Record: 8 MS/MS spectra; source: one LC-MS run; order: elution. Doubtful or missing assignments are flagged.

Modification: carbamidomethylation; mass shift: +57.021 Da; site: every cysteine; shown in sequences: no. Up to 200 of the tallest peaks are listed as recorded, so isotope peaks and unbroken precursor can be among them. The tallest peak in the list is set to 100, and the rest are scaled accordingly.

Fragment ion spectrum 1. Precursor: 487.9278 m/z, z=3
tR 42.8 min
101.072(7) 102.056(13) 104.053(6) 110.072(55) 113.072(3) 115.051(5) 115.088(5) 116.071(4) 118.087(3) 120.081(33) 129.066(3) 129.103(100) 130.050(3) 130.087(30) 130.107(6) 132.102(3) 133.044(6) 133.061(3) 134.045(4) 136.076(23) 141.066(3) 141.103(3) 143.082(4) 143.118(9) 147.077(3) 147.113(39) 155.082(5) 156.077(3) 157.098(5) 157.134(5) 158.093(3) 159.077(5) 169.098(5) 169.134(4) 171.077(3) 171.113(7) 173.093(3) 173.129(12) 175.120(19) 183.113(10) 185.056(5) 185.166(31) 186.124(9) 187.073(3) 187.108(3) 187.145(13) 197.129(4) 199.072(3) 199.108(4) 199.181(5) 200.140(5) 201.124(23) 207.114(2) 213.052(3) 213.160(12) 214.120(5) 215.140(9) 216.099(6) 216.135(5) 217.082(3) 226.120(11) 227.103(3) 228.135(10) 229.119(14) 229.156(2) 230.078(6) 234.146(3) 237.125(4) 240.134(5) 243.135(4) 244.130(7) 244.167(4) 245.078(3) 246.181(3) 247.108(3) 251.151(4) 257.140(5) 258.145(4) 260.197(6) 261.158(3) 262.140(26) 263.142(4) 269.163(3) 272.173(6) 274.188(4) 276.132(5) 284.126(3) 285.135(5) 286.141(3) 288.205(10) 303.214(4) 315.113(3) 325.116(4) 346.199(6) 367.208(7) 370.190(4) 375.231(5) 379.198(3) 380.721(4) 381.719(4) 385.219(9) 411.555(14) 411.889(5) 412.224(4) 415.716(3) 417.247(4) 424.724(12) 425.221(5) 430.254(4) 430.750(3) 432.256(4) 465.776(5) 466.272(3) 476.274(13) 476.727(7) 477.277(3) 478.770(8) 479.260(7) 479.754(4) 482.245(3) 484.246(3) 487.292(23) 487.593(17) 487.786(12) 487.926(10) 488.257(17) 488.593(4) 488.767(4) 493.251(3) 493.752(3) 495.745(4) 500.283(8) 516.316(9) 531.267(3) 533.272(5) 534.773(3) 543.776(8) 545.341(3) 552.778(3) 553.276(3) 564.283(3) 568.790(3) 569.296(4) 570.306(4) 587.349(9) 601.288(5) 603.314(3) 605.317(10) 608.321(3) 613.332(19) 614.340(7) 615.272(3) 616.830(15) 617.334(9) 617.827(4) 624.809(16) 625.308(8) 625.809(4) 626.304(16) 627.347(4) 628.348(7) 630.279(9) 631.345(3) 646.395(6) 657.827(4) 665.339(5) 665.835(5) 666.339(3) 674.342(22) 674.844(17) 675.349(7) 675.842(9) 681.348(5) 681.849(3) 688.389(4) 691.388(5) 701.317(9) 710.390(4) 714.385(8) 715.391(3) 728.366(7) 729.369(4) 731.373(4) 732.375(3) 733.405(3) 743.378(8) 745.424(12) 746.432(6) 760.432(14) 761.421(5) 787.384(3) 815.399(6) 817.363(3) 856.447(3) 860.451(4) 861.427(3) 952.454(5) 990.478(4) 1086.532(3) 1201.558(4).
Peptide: LDLRDDKETIDK selected as M+1
Confidence: almost certain, 99%
Alternatives: none
PTMs: none | Elemental formula: C61H105N17O24 | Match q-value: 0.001 | Measured neutral mass: 1460.762 Da (M+1 peak) | Order not fixed by the main ion series: L3-D5
Identified fragments: y1-H2O at 129.10, y1 at 147.11, y1-NH3 at 130.09, y2 at 262.14, a2 at 201.12, y11 2+ at 674.34, b5 at 613.33, prec 3+ 13C2 at 488.26, y11 2+ 13C at 674.84, prec 3+ at 487.59, y10 2+ at 616.83, b2 at 229.12, y10 3+ at 411.56, immonium E at 102.06, y4 at 476.27, y7 2+ at 424.72, prec 3+ 13C at 487.93, y5 at 605.32, int DLR at 385.22, y10 2+ 13C at 617.33, b9 2+ at 543.78, b6 at 728.37, b5 13C at 614.34, y2-H2O at 244.13, y6 2+ at 367.21, y11 2+ 13C2 at 675.35, y1-H2O 13C at 130.11, y11-NH3 2+ at 665.84, y11-H2O 2+ at 665.34, y10 3+ 13C at 411.89, prec 3+ 13C3 at 488.59, y2 13C at 263.14, b6 13C at 729.37, b11 2+ at 657.83, y10 3+ 13C2 at 412.22, b7 at 856.45, b8 2+ at 493.25, b8-H2O 2+ at 484.25, y7-H2O 2+ at 415.72, y4 13C at 477.28, y10-NH3 2+ at 608.32, y6 at 733.41, b8 2+ 13C at 493.75, y11-NH3 2+ 13C at 666.34, b9-H2O 2+ at 534.77

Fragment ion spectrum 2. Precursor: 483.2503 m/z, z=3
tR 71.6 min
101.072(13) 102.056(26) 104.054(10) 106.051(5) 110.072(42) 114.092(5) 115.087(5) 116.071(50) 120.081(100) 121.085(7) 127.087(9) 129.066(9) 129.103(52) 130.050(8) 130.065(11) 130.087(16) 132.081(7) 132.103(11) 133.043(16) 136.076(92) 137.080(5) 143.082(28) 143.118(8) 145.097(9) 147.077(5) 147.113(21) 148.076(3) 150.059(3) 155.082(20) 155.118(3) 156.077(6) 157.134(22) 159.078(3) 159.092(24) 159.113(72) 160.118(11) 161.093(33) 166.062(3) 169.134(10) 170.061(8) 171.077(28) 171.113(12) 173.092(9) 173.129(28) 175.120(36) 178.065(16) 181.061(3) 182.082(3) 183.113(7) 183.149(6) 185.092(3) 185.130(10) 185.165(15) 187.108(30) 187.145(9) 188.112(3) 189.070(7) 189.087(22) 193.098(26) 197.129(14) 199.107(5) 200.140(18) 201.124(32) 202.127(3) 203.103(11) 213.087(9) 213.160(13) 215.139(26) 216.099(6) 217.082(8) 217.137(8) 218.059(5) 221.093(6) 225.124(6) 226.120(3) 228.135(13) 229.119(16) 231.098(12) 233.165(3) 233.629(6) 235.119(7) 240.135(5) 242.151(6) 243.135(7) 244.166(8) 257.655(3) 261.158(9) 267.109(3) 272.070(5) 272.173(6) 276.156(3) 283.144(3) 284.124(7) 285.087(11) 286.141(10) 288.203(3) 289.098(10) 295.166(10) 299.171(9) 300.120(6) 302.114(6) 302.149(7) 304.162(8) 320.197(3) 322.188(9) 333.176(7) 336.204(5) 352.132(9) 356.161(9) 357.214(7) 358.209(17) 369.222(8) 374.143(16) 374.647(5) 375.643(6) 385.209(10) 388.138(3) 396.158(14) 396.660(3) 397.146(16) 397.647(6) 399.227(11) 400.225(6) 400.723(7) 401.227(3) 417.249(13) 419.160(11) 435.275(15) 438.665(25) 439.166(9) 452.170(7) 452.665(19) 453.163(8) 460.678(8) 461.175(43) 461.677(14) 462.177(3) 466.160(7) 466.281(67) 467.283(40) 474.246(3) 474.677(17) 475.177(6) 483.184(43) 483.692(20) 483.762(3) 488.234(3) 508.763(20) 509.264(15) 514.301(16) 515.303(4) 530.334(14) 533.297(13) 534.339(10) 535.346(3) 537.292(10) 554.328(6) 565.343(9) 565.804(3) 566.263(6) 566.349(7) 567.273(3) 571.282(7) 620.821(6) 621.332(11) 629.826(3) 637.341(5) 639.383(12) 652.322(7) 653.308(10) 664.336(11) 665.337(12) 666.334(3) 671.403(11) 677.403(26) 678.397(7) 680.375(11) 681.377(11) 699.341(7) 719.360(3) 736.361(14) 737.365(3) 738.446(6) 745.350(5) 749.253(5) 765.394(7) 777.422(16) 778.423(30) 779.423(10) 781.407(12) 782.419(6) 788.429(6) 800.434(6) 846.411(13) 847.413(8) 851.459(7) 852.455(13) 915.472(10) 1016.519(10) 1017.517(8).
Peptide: STEITDEHVIFR selected as M+1
Confidence: almost certain, 98%
Alternatives: none
PTMs: none | Elemental formula: C63H99N17O22 | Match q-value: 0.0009 | Measured neutral mass: 1446.729 Da (M+1 peak) | Order not fixed by the main ion series: S1-T2, E3-I4
Identified fragments: immonium F at 120.08, immonium H at 110.07, y1 at 175.12, a2 at 161.09, b2-H2O at 171.08, immonium E at 102.06, b2 at 189.09, y8 2+ at 508.76, y8 2+ 13C at 509.26, y3 at 435.28, y5 at 671.40, y7 at 915.47, y4 at 534.34, y8 at 1016.52, y2 at 322.19, y8 13C at 1017.52, immonium F 13C at 121.09, y6 2+ at 400.72, y10-H2O 2+ at 620.82, b3-H2O at 300.12, y5 2+ at 336.20, y10 2+ at 629.83, y6 2+ 13C at 401.23, y4 13C at 535.35

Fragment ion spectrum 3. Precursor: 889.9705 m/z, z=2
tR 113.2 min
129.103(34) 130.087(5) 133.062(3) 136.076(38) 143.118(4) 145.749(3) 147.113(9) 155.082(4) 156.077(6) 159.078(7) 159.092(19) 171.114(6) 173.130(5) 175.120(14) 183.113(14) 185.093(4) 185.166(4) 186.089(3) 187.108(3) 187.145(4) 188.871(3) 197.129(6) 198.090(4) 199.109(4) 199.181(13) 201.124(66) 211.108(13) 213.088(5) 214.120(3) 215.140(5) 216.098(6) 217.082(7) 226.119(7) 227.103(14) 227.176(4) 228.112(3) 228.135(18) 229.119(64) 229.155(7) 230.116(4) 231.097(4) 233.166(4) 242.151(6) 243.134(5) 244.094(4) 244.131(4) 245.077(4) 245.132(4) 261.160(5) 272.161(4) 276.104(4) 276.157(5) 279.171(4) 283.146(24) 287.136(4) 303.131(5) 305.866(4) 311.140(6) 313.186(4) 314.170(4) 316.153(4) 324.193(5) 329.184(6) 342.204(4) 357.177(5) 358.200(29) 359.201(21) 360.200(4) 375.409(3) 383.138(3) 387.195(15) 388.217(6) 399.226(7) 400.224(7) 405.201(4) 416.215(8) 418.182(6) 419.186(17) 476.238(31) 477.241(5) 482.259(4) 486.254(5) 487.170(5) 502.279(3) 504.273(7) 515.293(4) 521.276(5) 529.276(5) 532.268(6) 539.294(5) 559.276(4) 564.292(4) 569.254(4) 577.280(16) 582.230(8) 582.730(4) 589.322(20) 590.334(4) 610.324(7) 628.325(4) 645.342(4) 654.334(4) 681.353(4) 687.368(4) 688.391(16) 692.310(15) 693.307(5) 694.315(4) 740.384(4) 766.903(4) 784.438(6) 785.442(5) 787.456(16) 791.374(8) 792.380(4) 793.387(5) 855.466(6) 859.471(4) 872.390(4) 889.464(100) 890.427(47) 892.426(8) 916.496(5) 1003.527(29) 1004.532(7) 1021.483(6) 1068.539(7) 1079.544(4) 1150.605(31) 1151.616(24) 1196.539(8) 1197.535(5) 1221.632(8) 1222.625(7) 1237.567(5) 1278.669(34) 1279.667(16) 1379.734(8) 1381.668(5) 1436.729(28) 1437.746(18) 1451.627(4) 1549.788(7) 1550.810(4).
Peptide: EVLGTGAFSEVVLAEEK selected as M+1
Confidence: almost certain, 99%
Alternatives: none
PTMs: none | Elemental formula: C79H128N18O28 | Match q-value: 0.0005 | Measured neutral mass: 1777.926 Da (M+1 peak) | Order not fixed by the main ion series: E1-V2
Identified fragments: prec 2+ at 889.46, a2 at 201.12, b2 at 229.12, y12 at 1278.67, y1-H2O at 129.10, y10 at 1150.61, y4 at 476.24, y9 at 1003.53, y14 at 1436.73, y10 13C at 1151.62, y5 at 589.32, y7 at 787.46, y12 13C at 1279.67, y6 at 688.39, y3-H2O at 387.20, b2-H2O at 211.11, y1 at 147.11, y13 at 1379.73, y11 at 1221.63, int GT at 159.08, y9 13C at 1004.53, int SE at 217.08, b7-H2O at 610.32, y15 at 1549.79, b4 at 399.23, int LG at 171.11, int GTG at 216.10, int LGTG at 329.18, y8 at 916.50, y2 at 276.16, b3-H2O at 324.19, y4 13C at 477.24, b6-H2O at 539.29, y1-NH3 at 130.09, int TGA at 230.12, y15-NH3 2+ at 766.90, y13-H2O 2+ at 681.35, int LGT at 272.16, int LG-CO at 143.12, int GTGA at 287.14, int SEV at 316.15, b7 at 628.33, int LAE at 314.17, y3 at 405.20, b5-H2O at 482.26, b3 at 342.20, y9 2+ at 502.28

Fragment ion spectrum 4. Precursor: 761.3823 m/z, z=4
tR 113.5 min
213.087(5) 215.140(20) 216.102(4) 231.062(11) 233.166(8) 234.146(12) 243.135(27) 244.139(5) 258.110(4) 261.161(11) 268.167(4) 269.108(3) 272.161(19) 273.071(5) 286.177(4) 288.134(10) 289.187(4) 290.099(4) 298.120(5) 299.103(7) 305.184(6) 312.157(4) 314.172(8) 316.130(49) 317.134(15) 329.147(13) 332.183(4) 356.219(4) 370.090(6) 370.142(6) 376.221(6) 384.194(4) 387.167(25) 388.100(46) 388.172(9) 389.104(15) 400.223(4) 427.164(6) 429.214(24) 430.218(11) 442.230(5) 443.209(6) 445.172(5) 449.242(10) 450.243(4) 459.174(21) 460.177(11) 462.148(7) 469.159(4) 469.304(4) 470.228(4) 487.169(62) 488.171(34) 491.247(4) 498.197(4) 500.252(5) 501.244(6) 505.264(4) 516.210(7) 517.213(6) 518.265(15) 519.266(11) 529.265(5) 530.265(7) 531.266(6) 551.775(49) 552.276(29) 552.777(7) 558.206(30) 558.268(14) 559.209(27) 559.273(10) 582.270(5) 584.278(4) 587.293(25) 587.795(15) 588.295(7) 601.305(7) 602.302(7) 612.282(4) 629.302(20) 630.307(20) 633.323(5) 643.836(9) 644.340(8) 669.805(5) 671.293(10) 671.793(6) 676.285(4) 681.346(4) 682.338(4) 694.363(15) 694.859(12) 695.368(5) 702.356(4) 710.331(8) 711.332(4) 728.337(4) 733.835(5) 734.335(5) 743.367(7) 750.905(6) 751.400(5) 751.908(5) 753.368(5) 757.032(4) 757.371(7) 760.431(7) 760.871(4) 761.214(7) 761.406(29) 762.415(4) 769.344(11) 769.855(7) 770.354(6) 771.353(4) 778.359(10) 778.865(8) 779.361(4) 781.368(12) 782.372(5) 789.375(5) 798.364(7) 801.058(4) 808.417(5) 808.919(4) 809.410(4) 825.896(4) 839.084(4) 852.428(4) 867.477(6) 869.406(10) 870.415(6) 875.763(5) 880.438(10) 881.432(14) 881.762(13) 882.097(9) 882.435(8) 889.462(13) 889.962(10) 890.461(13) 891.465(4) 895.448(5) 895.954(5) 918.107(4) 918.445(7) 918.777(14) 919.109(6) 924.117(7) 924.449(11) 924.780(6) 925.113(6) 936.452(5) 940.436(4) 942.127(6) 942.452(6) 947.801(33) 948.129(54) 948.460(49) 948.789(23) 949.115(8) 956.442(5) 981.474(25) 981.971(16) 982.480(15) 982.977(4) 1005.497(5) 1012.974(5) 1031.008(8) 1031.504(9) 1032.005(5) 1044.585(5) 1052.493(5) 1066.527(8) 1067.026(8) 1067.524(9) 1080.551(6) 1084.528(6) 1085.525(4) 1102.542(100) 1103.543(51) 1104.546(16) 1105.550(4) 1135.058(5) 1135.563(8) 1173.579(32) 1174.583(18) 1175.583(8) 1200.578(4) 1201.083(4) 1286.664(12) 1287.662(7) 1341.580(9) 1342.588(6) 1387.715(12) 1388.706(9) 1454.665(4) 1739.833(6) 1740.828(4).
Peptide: SLAQEIMHAVGDSSDITLAPDEKQEAASK selected as M+1
Confidence: almost certain, 99%
Alternatives: none
PTMs: none | Elemental formula: C127H209N35O49S | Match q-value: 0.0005 | Measured neutral mass: 3041.500 Da (M+1 peak) | Order not fixed by the main ion series: S1-L2, G11-D12, E22-K23, S28-K29
Identified fragments: y10 at 1102.54, y27 3+ 13C at 948.13, y10 13C at 1103.54, y10 2+ at 551.78, y27 3+ 13C2 at 948.46, y27 3+ at 947.80, y11 at 1173.58, y10 2+ 13C at 552.28, y11 2+ at 587.29, y27 3+ 13C3 at 948.79, b3 at 272.16, y11 13C at 1174.58, y10 13C2 at 1104.55, y13 2+ at 694.36, y11 2+ 13C at 587.80, y25 3+ at 881.43, y25 3+ 13C at 881.76, y8 at 890.46, int AQE at 329.15, y13 at 1387.72, y12 at 1286.66, y2 at 234.15, y13 2+ 13C at 694.86, y26 3+ 13C at 924.45, b17-H2O 2+ at 869.41, y25 3+ 13C2 at 882.10, y21 2+ 13C2 at 1067.52, y12 2+ at 643.84, y20 2+ 13C at 1031.50, y12 2+ 13C at 644.34, y21 2+ at 1066.53, y21 2+ 13C at 1067.03, y20 2+ at 1031.01, y25 3+ 13C3 at 882.44, y22 2+ 13C at 1135.56, y11 13C2 at 1175.58, b5 13C at 530.27, y11 2+ 13C2 at 588.30, y12 13C at 1287.66, y26 3+ at 924.12, y10 2+ 13C2 at 552.78, y26 3+ 13C2 at 924.78, y3 at 305.18, b10 at 1080.55, y10-H2O at 1084.53, y4 at 376.22, y26 3+ 13C3 at 925.11, y14 2+ at 750.91, int LAQE at 442.23, y6 at 633.32, y17 2+ at 895.45, y14 2+ 13C at 751.40, b5 at 529.27, y20 2+ 13C2 at 1032.01, y15 2+ at 808.42, y9 at 1005.50, y17 2+ 13C at 895.95, y14 2+ 13C2 at 751.91, y22 2+ at 1135.06, int TLA-H2O at 268.17, y10-H2O 13C at 1085.53, int PDEK at 470.23, y23 2+ 13C at 1201.08, y8 13C at 891.47, int TLA at 286.18, y23 2+ at 1200.58, y5 at 505.26, b4 at 400.22, y15 2+ 13C at 808.92, b9 2+ at 491.25, y10 13C3 at 1105.55, int DSS at 290.10

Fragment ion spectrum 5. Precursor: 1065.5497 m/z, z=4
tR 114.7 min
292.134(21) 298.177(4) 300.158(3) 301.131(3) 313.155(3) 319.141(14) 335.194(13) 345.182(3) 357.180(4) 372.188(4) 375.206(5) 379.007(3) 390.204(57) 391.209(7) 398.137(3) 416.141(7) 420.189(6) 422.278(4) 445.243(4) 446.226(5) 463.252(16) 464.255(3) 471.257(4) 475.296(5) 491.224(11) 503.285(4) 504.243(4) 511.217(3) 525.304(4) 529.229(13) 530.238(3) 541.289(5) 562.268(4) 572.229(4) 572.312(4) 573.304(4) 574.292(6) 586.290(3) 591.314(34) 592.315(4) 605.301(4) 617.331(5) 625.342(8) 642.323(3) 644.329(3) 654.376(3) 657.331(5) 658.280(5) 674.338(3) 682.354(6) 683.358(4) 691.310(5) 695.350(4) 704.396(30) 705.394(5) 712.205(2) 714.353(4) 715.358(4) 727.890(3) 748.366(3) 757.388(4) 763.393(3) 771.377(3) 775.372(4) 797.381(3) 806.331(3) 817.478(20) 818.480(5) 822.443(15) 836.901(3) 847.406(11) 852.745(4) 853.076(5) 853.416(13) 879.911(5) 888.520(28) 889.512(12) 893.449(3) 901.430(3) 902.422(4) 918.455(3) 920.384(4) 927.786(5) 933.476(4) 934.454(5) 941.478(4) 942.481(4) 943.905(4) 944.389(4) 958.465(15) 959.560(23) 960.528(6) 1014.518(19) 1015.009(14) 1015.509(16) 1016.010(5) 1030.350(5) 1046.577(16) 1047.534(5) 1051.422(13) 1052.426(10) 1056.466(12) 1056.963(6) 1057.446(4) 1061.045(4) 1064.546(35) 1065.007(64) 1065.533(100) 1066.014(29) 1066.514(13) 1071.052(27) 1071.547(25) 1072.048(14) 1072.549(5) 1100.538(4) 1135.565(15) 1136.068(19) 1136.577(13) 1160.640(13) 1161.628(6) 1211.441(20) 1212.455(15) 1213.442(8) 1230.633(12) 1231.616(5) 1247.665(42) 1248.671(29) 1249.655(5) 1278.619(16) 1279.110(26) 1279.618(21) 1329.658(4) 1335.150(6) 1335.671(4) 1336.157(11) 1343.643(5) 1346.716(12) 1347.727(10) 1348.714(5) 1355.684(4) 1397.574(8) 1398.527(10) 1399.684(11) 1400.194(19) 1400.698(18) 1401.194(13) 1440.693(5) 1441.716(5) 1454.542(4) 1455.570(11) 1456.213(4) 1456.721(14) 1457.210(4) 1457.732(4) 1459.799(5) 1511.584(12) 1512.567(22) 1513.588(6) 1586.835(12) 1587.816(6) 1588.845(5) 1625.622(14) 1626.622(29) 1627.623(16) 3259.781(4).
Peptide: MRPGVICNNQTGTKDEIIIEGNDIELVSNSAALIQQSTK selected as M+2
Confidence: highly likely, 90%
Alternatives: none
PTMs: only the fixed ones | Elemental formula: C178H302N52O64S2 | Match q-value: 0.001 | Measured neutral mass: 4258.170 Da (M+2 peak) | Order not fixed by the main ion series: M1-V5, C7-D15, G21-D23, S37-K39
Identified fragments: y12 at 1247.67, y5 at 591.31, y6 at 704.40, y12 13C at 1248.67, y8 at 888.52, b19 2+ at 1071.05, b23 2+ 13C at 1279.11, b19 2+ 13C at 1071.55, y9 at 959.56, b23 2+ 13C2 at 1279.62, y7 at 817.48, b25 2+ 13C at 1400.19, b18 2+ at 1014.52, b20 2+ 13C at 1136.07, b25 2+ 13C2 at 1400.70, y4 at 463.25, b23 2+ at 1278.62, y10 at 1046.58, b20 2+ at 1135.57, b19 2+ 13C2 at 1072.05, b26 2+ 13C at 1456.72, b23 3+ 13C2 at 853.42, y11 at 1160.64, y3 at 335.19, b20 2+ 13C2 at 1136.58, b25 2+ 13C3 at 1401.19, y12-NH3 at 1230.63, y13 at 1346.72, b25 2+ at 1399.68, y13 13C at 1347.73, int EGND at 416.14, b24 2+ at 1335.15, y5-NH3 at 574.29, b19 2+ 13C3 at 1072.55, b23 3+ 13C at 853.08, y4-NH3 at 446.23, y7 13C at 818.48, y15 at 1588.85, y14 at 1459.80, b5 at 541.29, y6 13C at 705.39, y5-H2O at 573.30, b23 3+ at 852.75, y4-H2O at 445.24, b26 2+ at 1456.21, b20 3+ at 757.39, b19 3+ at 714.35, y5 13C at 592.32, y11-NH3 2+ at 572.31, b15 2+ at 836.90, b6 at 654.38, b7-NH3 at 797.38, int IEG at 300.16, b16 2+ at 901.43, y4 13C at 464.26

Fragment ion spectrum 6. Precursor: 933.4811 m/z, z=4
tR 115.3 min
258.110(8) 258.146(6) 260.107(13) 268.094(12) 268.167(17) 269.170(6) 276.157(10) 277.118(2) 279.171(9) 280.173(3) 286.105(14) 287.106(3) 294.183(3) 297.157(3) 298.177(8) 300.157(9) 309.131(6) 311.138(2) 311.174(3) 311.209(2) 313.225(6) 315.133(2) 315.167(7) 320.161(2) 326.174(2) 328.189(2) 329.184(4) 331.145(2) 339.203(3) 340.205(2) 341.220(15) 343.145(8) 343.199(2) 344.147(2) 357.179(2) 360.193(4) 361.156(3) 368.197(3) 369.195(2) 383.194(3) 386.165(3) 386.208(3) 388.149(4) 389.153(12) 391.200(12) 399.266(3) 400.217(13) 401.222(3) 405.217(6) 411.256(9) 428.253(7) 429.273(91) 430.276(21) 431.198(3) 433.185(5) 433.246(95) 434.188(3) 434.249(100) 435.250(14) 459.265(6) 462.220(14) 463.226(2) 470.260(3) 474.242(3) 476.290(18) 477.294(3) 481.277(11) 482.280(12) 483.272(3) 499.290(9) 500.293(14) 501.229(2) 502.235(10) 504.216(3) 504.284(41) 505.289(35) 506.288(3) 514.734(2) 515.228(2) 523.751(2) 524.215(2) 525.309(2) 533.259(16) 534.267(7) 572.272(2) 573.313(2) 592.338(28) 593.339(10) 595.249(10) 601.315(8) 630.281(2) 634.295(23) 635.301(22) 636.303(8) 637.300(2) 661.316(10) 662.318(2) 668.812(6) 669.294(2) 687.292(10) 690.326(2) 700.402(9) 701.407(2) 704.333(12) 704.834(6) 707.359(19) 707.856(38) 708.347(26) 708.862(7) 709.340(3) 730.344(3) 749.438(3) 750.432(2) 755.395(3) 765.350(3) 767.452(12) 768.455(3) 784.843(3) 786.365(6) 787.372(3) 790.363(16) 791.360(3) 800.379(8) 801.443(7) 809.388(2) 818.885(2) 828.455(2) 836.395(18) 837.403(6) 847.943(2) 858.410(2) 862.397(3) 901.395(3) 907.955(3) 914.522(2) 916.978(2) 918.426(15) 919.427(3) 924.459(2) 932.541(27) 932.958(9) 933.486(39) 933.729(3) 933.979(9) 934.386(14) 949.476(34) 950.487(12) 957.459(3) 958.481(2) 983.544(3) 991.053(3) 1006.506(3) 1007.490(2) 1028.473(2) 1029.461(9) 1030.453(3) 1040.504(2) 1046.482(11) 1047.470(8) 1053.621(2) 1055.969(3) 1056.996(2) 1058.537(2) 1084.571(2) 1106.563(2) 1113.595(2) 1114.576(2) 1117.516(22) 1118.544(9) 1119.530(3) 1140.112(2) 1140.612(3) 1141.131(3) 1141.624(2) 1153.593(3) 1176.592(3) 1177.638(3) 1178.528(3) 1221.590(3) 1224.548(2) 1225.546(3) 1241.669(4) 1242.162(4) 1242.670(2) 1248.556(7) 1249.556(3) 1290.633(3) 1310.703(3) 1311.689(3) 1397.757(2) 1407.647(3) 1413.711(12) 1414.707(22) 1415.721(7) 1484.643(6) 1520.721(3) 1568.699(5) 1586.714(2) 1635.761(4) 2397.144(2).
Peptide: AMGELVEQVTIEAKPKPAAIFEQMAQQEQAGEEK selected as M+2
Confidence: highly likely, 85%
Alternatives: none
PTMs: none | Elemental formula: C161H262N42O55S2 | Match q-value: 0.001 | Measured neutral mass: 3729.895 Da (M+2 peak) | Order not fixed by the main ion series: A1-G3, V6-E7, V9-T10, I11-Q23, G31-E32, E33-K34
Identified fragments: y10 at 1117.52, y5 at 533.26, y7 at 790.36, y8 at 918.43, y4 at 462.22, b3 at 260.11, b4 at 389.15, y9 at 1046.48, y2 at 276.16, y6 at 661.32, b5 at 502.24, y9-NH3 at 1029.46, y11 at 1248.56, y5 13C at 534.27, y2-H2O at 258.15, y8-NH3 at 901.40, a4 at 361.16, a5 at 474.24, b7 at 730.34, y7 13C at 791.36, y8 13C at 919.43, b11-H2O at 1153.59, y11 13C at 1249.56, y9-H2O at 1028.47, b10 at 1058.54, b10-H2O at 1040.50, y4 13C at 463.23, b8 at 858.41, y6 13C at 662.32, y9-H2O 2+ at 514.73, y9 2+ at 523.75, y9-NH3 2+ at 515.23

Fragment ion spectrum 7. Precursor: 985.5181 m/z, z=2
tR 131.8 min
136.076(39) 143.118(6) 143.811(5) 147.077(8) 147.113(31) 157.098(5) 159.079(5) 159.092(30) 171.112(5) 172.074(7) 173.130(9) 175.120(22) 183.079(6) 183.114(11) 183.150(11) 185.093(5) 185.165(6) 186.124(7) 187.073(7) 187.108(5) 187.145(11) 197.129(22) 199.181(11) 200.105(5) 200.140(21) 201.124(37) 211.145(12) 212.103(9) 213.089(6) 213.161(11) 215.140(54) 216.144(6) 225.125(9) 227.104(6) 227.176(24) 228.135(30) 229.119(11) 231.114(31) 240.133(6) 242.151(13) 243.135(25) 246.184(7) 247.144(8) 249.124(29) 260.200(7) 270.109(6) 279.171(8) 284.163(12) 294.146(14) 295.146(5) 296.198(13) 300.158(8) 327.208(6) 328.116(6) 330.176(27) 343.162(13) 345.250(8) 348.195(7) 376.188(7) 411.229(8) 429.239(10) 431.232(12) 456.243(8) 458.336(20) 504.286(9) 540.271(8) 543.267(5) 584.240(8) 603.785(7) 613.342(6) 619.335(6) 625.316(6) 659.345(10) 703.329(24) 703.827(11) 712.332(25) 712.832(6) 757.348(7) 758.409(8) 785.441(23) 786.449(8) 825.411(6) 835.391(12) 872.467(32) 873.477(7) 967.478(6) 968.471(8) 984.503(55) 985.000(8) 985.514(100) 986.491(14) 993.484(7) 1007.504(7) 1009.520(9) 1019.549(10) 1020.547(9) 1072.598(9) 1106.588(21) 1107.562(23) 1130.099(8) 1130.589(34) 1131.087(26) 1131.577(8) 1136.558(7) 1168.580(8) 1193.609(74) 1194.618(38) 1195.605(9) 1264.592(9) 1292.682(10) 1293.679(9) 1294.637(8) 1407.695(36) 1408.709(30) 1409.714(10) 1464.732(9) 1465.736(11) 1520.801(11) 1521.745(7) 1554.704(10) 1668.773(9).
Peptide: FTVTLDVSSFSPDDIVVK selected as M+1
Confidence: almost certain, 99%
Alternatives: none
PTMs: none | Elemental formula: C90H141N19O30 | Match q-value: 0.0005 | Measured neutral mass: 1969.022 Da (M+1 peak) | Order not fixed by the main ion series: F1-T2, P12-D14
Identified fragments: y11 at 1193.61, y11 13C at 1194.62, y13 at 1407.70, y8 at 872.47, b2-H2O at 231.11, y1 at 147.11, y13 13C at 1408.71, b2 at 249.12, b3-H2O at 330.18, y7 at 785.44, y10 at 1106.59, y4 at 458.34, b4-H2O at 431.23, y14 at 1520.80, y9 at 1019.55, int VTLD at 429.24, b6-H2O at 659.35, y12 at 1292.68, y13 13C2 at 1409.71, y12 13C at 1293.68, y9 13C at 1020.55, y3 at 345.25, b7-H2O at 758.41, int PDDIV at 540.27, y7 13C at 786.45, y8 13C at 873.48, b3 at 348.20, y2 at 246.18, int PDD at 328.12

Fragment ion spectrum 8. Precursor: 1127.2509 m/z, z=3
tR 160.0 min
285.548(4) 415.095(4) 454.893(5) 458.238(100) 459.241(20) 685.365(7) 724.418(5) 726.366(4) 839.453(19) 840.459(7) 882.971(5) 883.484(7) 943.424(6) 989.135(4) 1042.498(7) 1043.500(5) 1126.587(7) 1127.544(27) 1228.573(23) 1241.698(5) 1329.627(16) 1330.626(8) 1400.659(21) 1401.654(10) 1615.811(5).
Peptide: IPITEGLDPLSLLTDN[+0.9840]ATIATWNNENLPADR selected as M+1
Confidence: more likely than not, 75%
Alternatives: IPITEGLDPLSLLTDNATIATWNNENLPADR selected as M+2 - less likely, 15%
Measured neutral mass: 3378.731 Da (M+1 peak)
Identified fragments under the best match: y4 at 458.24, y10 at 1228.57, y12 at 1400.66, y4 13C at 459.24, b8 at 839.45, y11 at 1329.63, y12 13C at 1401.65, y11 13C at 1330.63, y9 at 1042.50, b8 13C at 840.46, y6 at 685.37, y9 13C at 1043.50

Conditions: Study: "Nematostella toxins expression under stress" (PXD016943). organism=Nematostella vectensis. Three female polyps per tube frozen in liquid nitrogen, lysed in 8 M urea/400 mM ammonium bicarbonate, centrifuged, BCA assay; 10 µg protein analysed by LC-MS/MS on Q Exactive Plus, label-free quantification, technical triplicates. Proteins were digested with trypsin. Fragmentation method: HCD.